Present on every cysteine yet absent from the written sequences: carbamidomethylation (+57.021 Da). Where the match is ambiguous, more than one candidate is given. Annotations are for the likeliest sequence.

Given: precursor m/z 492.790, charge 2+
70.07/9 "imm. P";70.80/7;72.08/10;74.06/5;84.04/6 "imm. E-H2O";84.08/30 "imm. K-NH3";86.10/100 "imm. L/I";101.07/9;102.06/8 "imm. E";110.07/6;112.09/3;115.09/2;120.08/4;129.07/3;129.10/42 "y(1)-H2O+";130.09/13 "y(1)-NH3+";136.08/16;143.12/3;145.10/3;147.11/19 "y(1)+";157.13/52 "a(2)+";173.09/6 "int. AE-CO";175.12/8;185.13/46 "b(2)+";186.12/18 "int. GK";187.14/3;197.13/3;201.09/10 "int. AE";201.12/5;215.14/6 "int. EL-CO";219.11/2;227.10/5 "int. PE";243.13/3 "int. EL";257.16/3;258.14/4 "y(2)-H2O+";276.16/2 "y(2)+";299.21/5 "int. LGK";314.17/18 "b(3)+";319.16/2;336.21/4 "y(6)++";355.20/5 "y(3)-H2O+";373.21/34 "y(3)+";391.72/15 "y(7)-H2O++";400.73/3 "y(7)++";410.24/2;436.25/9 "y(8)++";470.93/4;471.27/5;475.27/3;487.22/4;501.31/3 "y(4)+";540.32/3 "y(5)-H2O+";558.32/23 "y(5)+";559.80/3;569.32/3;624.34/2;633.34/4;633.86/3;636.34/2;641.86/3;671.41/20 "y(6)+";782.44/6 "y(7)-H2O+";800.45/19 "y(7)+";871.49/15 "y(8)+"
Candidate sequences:
#1 LAELGKPEK - 0.99
Elemental formula: C44H77N11O14 | Share of listed intensity explained: 80% | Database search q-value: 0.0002

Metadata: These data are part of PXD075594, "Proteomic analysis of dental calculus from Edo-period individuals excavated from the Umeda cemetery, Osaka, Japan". The sample: organism: Homo sapiens; material: dental calculus (archaeological). Enzyme used for proteolysis: trypsin. Mass spectrometer: Q Exactive Plus. Fragmentation method: HCD.